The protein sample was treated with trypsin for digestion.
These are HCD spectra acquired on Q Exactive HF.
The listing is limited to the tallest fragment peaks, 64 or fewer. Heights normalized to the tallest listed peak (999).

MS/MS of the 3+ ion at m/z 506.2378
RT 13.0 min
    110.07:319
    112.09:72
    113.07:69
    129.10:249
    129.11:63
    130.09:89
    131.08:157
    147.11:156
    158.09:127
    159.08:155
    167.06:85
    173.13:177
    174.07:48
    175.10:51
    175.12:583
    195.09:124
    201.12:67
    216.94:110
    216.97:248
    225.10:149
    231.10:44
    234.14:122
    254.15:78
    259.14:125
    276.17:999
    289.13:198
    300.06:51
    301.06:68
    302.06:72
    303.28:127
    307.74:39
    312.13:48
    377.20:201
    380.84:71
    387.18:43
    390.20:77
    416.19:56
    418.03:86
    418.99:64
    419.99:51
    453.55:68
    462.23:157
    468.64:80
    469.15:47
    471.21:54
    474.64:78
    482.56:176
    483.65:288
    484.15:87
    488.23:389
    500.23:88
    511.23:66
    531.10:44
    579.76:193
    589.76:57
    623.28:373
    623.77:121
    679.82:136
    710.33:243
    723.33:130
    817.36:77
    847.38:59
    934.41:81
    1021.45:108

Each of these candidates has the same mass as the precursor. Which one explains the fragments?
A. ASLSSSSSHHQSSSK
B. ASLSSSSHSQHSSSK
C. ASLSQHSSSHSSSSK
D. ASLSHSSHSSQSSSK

Option D.

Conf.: 0.99
Ions assigned: 147.11: y1, 234.14: y2, 710.33: y7, 847.38: y8, 934.41: y9, 1021.45: y10, 511.23: y10++, 579.76: y11++, 623.28: y12++, 679.82: y13++, 453.55: y13+++, 723.33: y14++, 482.56: y14+++, 159.08: b2, 129.10: y1-H2O, 130.09: y1-NH3, 390.20: y4-H2O, 254.15: b3-H2O, 589.76: b12-H2O++, 131.08: a2, 500.23: precursor-H2O+++, 312.13: int SHS, 110.07: immonium H